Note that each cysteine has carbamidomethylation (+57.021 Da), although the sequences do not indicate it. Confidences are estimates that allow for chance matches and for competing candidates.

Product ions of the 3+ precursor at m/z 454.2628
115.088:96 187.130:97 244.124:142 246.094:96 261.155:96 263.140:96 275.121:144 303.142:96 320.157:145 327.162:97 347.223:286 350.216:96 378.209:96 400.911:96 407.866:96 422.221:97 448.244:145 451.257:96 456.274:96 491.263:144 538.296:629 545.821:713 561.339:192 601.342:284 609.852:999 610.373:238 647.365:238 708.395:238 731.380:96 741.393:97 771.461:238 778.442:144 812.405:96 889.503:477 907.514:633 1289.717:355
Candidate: AAQYRPLTVSVR - 99%
Modified residues: none
Calculated monoisotopic mass: 1359.7623 Da
Error: +3.1 ppm
Share of listed intensity explained: 37%
Bond coverage: 6 of 11
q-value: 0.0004
Observed mass: 1359.767 Da
Order not fixed by the main ion series: Y4-R5, P6-L7, V9-R12
Ions assigned:
ion	m/z
a2	115.088
b8(2+)	451.257
y9(2+)	545.821
y5	561.339
y10-NH3(2+)	601.342
y10(2+)	609.852
y7	771.461
y11	1289.717

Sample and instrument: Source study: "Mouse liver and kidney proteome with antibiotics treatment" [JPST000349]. The sample material stems from Mus musculus. Recorded for this sample: material: liver. Enzyme: trypsin. MS/MS acquired on TripleTOF 5600.